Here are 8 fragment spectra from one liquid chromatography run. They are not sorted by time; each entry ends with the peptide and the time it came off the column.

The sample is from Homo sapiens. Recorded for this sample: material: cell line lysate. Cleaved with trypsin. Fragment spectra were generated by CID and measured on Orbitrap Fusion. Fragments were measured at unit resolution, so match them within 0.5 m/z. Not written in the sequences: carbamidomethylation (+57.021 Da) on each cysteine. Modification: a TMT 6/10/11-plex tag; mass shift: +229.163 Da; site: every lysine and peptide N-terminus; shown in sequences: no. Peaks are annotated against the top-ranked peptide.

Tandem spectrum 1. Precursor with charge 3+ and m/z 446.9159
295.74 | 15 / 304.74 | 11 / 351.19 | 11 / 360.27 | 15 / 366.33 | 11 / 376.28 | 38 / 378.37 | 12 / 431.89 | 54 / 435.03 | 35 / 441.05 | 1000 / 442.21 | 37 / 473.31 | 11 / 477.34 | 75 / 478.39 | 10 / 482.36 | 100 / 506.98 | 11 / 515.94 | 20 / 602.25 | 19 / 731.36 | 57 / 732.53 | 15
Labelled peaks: [(376.28, "y1+"), (431.89, "b6++"), (441.05, "parent-H2O+++"), (477.34, "y2+"), (478.39, "y2+ isotope"), (482.36, "b7++"), (731.36, "b5+"), (732.53, "b5+ isotope")]
Sequence: ATAEEMTK (confidence 99%)
Elution time: 6.4 minutes

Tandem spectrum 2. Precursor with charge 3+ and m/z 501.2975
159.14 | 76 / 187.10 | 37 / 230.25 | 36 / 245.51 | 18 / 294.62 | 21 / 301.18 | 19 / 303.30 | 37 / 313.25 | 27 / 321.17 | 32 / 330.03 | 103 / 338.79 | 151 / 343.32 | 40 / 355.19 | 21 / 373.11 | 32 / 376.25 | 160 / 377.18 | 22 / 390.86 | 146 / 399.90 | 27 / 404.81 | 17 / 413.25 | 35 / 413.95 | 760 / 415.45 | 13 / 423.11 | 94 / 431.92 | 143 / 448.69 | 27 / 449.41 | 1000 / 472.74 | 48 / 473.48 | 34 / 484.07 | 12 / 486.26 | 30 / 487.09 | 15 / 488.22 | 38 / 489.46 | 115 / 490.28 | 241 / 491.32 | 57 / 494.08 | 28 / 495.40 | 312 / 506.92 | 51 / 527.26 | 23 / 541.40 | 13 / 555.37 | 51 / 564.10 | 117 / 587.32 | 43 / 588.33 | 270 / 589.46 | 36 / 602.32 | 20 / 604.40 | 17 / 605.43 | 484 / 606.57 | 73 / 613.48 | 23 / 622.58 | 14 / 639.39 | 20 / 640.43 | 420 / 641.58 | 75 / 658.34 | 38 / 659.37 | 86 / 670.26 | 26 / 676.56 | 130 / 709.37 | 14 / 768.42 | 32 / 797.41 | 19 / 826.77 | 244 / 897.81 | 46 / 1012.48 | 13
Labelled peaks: [(159.14, "immonium W"), (303.30, "y3++"), (330.03, "y4-H2O++"), (338.79, "y4++"), (343.32, "b1+"), (376.25, "y1+"), (377.18, "y1+ isotope"), (413.95, "b5++"), (423.11, "y5-H2O++ or y5-NH3++"), (431.92, "y5++"), (449.41, "b6++"), (488.22, "y6++"), (490.28, "y2+"), (491.32, "y2+ isotope"), (495.40, "parent-H2O+++"), (506.92, "b7++"), (527.26, "b3+"), (564.10, "b8++"), (587.32, "y3-H2O+"), (588.33, "y3-NH3+"), (589.46, "y3-NH3+ isotope"), (605.43, "y3+"), (606.57, "y3+ isotope"), (640.43, "b4+"), (641.58, "b4+ isotope"), (659.37, "y4-NH3+"), (676.56, "y4+"), (826.77, "b5+")]
Sequence: LPSLWADNK (confidence 99%)
Elution time: 33.5 minutes

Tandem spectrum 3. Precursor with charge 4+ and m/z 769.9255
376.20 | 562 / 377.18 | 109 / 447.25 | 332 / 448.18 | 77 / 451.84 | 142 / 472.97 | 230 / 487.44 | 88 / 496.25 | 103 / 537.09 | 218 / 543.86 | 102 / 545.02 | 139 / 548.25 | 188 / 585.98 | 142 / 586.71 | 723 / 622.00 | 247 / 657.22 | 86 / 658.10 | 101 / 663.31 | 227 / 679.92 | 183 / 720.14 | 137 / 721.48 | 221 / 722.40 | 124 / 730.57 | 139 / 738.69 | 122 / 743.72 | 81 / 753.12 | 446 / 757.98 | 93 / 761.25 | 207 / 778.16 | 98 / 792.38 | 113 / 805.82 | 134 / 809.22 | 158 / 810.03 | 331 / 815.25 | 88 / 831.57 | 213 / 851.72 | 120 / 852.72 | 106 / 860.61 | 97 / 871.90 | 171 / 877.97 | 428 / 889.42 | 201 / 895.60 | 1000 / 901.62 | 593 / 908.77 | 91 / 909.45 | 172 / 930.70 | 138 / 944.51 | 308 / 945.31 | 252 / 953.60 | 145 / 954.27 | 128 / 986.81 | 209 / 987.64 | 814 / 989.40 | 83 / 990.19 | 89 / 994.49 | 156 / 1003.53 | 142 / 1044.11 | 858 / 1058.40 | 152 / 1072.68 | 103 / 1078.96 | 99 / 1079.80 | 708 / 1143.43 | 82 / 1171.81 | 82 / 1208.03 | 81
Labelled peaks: [(376.20, "y1+"), (377.18, "y1+ isotope"), (447.25, "y2+"), (448.18, "y2+ isotope"), (496.25, "y7++"), (548.25, "y3+"), (663.31, "y4+"), (730.57, "y11++"), (753.12, "b11++"), (792.38, "y5+"), (860.61, "y13++"), (930.70, "b14++"), (944.51, "b6+"), (953.60, "y15++"), (1003.53, "y16++"), (1072.68, "b7+"), (1078.96, "b17++")]
Sequence: LLCSQLQVADFLQNILAQEDTAK (confidence 99%)
Elution time: 83.6 minutes

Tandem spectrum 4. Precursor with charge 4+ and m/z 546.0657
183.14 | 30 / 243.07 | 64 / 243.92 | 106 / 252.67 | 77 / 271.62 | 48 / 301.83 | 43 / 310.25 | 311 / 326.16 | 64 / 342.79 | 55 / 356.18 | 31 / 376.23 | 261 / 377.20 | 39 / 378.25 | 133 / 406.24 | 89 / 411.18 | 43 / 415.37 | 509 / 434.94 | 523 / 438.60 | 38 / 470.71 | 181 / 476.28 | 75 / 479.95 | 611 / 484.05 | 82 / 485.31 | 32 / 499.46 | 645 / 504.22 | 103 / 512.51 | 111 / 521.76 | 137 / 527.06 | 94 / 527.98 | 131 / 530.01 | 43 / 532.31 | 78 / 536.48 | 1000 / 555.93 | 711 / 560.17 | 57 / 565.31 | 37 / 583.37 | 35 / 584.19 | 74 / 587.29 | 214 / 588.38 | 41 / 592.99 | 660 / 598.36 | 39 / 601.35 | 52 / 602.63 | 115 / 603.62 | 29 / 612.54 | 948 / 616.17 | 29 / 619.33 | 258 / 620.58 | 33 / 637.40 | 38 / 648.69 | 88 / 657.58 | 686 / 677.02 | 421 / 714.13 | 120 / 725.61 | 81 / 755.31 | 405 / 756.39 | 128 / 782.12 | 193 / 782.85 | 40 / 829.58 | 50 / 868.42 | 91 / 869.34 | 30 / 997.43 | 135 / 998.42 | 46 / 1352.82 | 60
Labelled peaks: [(252.67, "y2++"), (310.25, "y3++"), (376.23, "y1+"), (377.20, "y1+ isotope"), (378.25, "b5++"), (415.37, "y5++"), (434.94, "b6++"), (479.95, "y6++"), (499.46, "b7++"), (504.22, "y2+"), (536.48, "y7++"), (555.93, "b8++"), (587.29, "b3+"), (588.38, "b3+ isotope"), (592.99, "y8++"), (601.35, "y3-H2O+"), (612.54, "b9++"), (619.33, "y3+"), (657.58, "y9++"), (677.02, "b10++"), (714.13, "y10++"), (725.61, "b11++"), (755.31, "b5+"), (756.39, "b5+ isotope"), (782.12, "b12++"), (829.58, "y5+"), (868.42, "b6+"), (869.34, "b6+ isotope"), (997.43, "b7+"), (998.42, "b7+ isotope"), (1352.82, "b10+")]
Sequence: EVEPALELLEPIDQK (confidence 99%)
Elution time: 53.2 minutes

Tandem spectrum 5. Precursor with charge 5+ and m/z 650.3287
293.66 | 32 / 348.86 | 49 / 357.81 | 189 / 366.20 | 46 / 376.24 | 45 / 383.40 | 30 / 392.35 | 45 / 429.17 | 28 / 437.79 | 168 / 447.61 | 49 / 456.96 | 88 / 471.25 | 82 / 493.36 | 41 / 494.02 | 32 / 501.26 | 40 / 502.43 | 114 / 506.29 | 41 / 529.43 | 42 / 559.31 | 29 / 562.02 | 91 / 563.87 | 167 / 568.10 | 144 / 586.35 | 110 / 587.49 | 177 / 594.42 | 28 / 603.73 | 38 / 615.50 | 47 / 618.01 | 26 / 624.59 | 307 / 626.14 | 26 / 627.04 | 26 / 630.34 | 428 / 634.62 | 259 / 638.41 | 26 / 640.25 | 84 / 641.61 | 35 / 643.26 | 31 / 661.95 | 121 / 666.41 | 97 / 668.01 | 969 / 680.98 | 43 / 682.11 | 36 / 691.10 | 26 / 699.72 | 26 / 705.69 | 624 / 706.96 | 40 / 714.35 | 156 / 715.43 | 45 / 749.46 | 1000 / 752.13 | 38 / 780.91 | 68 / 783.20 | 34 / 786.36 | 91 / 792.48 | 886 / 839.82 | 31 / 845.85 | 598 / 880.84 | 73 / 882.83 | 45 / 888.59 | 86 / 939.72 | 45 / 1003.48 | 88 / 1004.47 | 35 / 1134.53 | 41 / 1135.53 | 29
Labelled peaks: [(357.81, "b4++"), (437.79, "b5++"), (471.25, "b2+"), (502.43, "b6++"), (563.87, "y12+++"), (586.35, "b3+"), (587.49, "y13+++"), (630.34, "y14+++"), (668.01, "y15+++"), (705.69, "y16+++"), (714.35, "b4+"), (715.43, "b4+ isotope"), (749.46, "y17+++"), (786.36, "y18-H2O+++ or y18-NH3+++"), (792.48, "y11-H2O++ or y18+++"), (845.85, "y19+++"), (888.59, "b13++"), (1003.48, "b6+"), (1004.47, "b6+ isotope"), (1134.53, "b7+"), (1135.53, "b7+ isotope")]
Sequence: QLDQCEMILQASEYEDLEHKPGR (confidence 99%)
Elution time: 30.7 minutes

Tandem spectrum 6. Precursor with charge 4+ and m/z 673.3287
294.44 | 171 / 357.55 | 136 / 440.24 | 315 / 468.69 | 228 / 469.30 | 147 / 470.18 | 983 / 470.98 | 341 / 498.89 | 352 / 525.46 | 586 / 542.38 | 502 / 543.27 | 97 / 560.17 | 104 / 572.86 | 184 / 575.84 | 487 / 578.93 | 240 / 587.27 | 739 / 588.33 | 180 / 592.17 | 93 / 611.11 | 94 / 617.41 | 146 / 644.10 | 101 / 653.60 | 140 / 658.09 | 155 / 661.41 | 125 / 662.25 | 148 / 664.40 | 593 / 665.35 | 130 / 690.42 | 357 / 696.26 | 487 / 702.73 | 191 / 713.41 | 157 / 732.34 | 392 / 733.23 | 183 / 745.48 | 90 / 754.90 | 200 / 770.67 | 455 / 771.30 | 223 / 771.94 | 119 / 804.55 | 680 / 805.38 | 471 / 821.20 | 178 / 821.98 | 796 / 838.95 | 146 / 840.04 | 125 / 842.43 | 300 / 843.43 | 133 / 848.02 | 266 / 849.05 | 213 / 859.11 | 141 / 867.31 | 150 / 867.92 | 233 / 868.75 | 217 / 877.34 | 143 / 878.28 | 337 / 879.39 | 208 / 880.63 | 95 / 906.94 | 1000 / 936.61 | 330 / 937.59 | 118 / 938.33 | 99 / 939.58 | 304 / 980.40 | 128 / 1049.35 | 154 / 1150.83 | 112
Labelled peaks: [(294.44, "y5++"), (498.89, "y10++"), (542.38, "y11++"), (587.27, "y5+"), (588.33, "y5+ isotope"), (592.17, "y12++"), (661.41, "b4+"), (713.41, "y14++"), (732.34, "b5+"), (733.23, "b5+ isotope"), (745.48, "y7+"), (754.90, "b12++"), (770.67, "y15++"), (804.55, "b13++"), (838.95, "b14-H2O++"), (842.43, "y8+"), (843.43, "y8+ isotope"), (848.02, "b14++"), (878.28, "y17++"), (936.61, "b7+"), (937.59, "b7+ isotope"), (939.58, "y9+"), (980.40, "y19++"), (1150.83, "b9+")]
Sequence: NVMSAFGLTDDQVSGPPSAPAEDR (confidence 99%)
Elution time: 35.7 minutes

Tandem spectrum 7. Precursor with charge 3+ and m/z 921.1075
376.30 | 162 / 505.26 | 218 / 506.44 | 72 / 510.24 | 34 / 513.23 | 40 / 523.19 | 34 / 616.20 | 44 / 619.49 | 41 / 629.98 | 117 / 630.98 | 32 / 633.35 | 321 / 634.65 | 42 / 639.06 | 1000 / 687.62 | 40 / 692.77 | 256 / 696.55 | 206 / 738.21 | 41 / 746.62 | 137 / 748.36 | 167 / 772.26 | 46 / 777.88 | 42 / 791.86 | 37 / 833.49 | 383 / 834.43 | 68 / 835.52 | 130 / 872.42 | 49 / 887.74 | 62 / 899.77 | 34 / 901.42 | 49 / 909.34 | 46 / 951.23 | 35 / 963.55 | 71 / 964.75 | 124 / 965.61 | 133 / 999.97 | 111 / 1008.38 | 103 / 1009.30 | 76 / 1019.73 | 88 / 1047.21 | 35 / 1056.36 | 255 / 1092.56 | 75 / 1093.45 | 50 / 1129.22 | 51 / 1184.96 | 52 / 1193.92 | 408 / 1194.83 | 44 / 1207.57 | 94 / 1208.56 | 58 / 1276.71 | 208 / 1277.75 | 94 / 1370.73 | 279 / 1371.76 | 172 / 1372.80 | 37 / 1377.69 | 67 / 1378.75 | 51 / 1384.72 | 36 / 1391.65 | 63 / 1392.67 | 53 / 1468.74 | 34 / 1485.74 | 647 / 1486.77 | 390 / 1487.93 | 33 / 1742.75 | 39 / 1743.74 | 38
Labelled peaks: [(376.30, "y1+"), (505.26, "y2+"), (510.24, "y6++"), (619.49, "b3+"), (633.35, "y3+"), (639.06, "y8++"), (696.55, "y9++"), (746.62, "y4+"), (748.36, "b4+"), (777.88, "y10++"), (791.86, "b11++"), (833.49, "y5+"), (834.43, "y5+ isotope"), (835.52, "b5+ or y11++"), (963.55, "b6+"), (1008.38, "b14++"), (1019.73, "y6+"), (1092.56, "b7+"), (1093.45, "b7+ isotope"), (1193.92, "b17++"), (1207.57, "b8+"), (1208.56, "b8+ isotope"), (1276.71, "y8+"), (1277.75, "y8+ isotope"), (1370.73, "b9+"), (1371.76, "b9+ isotope"), (1391.65, "y9+"), (1392.67, "y9+ isotope"), (1468.74, "b10-NH3+"), (1485.74, "b10+"), (1486.77, "b10+ isotope"), (1742.75, "b12+"), (1743.74, "b12+ isotope")]
Sequence: EFLESQEDYDPCWSLQEK (confidence 99%)
Elution time: 37.5 minutes

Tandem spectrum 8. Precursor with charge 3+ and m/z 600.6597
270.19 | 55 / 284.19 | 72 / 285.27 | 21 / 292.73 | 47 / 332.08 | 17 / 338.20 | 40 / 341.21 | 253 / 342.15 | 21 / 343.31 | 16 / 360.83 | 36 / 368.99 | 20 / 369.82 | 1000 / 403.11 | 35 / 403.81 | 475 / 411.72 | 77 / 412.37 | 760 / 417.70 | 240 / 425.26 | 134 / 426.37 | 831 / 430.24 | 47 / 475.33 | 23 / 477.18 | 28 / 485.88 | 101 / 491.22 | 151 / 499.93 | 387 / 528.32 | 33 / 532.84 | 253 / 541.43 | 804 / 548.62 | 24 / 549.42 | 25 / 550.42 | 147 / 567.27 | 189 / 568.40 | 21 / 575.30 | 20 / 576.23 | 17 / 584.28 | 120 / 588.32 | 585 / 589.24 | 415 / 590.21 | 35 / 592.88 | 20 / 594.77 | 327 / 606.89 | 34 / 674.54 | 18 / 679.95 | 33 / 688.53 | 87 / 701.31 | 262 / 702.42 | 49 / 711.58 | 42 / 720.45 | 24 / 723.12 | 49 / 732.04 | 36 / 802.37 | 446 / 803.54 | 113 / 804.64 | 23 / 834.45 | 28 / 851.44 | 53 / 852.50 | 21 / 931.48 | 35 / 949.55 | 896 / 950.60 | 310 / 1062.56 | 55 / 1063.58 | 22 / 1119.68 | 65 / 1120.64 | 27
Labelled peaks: [(284.19, "b3++"), (338.20, "y2+"), (341.21, "b4++"), (369.82, "b5++"), (412.37, "b2-H2O+"), (417.70, "b6-NH3++ or b6-H2O++"), (425.26, "y3+"), (426.37, "b6++"), (430.24, "b2+"), (475.33, "y7++"), (491.22, "b7-H2O++ or b7-NH3++"), (499.93, "b7++"), (541.43, "b8-H2O++"), (549.42, "b3-H2O+"), (550.42, "b8++"), (567.27, "b3+"), (568.40, "b3+ isotope"), (588.32, "y4+"), (594.77, "parent-H2O+++"), (606.89, "b9++"), (688.53, "b10++"), (701.31, "y5+"), (702.42, "y5+ isotope"), (732.04, "b11++"), (802.37, "y6+"), (803.54, "y6+ isotope"), (834.45, "b6-NH3+"), (851.44, "b6+"), (852.50, "b6+ isotope"), (931.48, "y7-H2O+"), (949.55, "y7+"), (950.60, "y7+ isotope"), (1062.56, "y8+"), (1063.58, "y8+ isotope"), (1119.68, "y9+"), (1120.64, "y9+ isotope")]
Sequence: LSHNGIFTLYSYR (confidence 99%)
Elution time: 27.3 minutes